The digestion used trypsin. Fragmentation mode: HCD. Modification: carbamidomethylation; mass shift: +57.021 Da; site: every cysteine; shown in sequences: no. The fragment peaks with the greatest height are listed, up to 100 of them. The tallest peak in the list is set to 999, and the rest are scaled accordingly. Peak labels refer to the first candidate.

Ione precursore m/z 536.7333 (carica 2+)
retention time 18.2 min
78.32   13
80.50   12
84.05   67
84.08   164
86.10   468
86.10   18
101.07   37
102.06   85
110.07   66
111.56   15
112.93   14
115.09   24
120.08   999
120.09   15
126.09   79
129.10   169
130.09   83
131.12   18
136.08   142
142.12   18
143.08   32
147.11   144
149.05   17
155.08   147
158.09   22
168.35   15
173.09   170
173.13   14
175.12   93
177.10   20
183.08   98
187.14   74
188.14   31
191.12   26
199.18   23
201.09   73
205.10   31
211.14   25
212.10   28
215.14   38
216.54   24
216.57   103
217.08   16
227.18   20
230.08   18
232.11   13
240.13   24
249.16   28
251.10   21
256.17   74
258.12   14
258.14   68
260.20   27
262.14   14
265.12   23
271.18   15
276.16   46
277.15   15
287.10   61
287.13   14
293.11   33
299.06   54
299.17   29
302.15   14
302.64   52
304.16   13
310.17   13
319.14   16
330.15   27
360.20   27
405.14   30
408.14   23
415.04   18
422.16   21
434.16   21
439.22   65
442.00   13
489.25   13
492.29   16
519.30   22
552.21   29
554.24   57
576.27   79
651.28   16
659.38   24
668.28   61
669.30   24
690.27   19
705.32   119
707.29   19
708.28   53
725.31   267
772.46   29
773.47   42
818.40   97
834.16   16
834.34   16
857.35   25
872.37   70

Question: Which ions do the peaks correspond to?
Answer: 147.11 -> y1, 276.16 -> y2, 439.22 -> y3, 554.24 -> y4, 668.28 -> y5, 725.31 -> y6, 872.37 -> y7, 201.09 -> b2, 129.10 -> y1-H2O, 130.09 -> y1-NH3, 258.14 -> y2-H2O, 708.28 -> y6-NH3, 183.08 -> b2-H2O, 330.15 -> b3-H2O, 102.06 -> a1, 173.09 -> a2, 177.10 -> int FG-CO, 205.10 -> int FG, 230.08 -> int ND, 265.12 -> int YE-CO, 287.10 -> int GND, 293.11 -> int YE, 319.14 -> int FGN, 408.14 -> int DYE, 434.16 -> int FGND, 84.05 -> E-H2O immonium, 84.08 -> K-NH3 immonium, 120.08 -> F immonium, 136.08 -> Y immonium

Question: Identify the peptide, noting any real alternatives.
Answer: EAFGNDYEK
Confidence: confident
Looks chimeric with: AAILESEGQR [z=2] - 143.08 -> b2, 175.12 -> y1, 256.17 -> b3, 360.20 -> y3, 576.27 -> y5, 705.32 -> y6, 818.40 -> y7